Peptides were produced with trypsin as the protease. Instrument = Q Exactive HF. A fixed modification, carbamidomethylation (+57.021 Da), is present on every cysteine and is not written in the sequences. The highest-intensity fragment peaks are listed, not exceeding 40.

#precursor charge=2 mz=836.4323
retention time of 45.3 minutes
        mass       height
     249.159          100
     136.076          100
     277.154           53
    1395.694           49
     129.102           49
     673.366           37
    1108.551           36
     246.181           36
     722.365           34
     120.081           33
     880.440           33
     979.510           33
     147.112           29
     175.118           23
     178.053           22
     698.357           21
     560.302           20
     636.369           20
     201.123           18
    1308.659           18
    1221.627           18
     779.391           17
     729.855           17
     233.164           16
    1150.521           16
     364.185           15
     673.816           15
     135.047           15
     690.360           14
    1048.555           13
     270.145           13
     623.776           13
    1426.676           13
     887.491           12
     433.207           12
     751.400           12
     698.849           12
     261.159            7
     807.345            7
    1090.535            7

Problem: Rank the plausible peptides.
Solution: YLSSLEVEDFKDVK
Probability: 0.90

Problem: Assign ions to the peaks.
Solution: 120.081 immonium F | 129.102 y1-H2O | 136.076 immonium Y | 147.112 y1 | 201.123 LS internal | 246.181 y2 | 249.159 a2 | 277.154 b2 | 364.185 b3 | 433.207 b4-H2O | 636.369 y5 | 698.357 y12^2 | 751.400 y6 | 880.440 y7 | 979.510 y8 | 1090.535 y9-H2O | 1108.551 y9 | 1221.627 y10 | 1308.659 y11 | 1395.694 y12 | 1426.676 b12

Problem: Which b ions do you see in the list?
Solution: b2, b3 and b12.

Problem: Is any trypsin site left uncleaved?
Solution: The count is 1, after K11.

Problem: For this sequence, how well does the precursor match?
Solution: The expected m/z is 836.4274, making the error +5.8 ppm.

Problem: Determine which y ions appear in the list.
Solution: y1, y2, y5, y6, y7, y8, y9, y10, y11 and y12.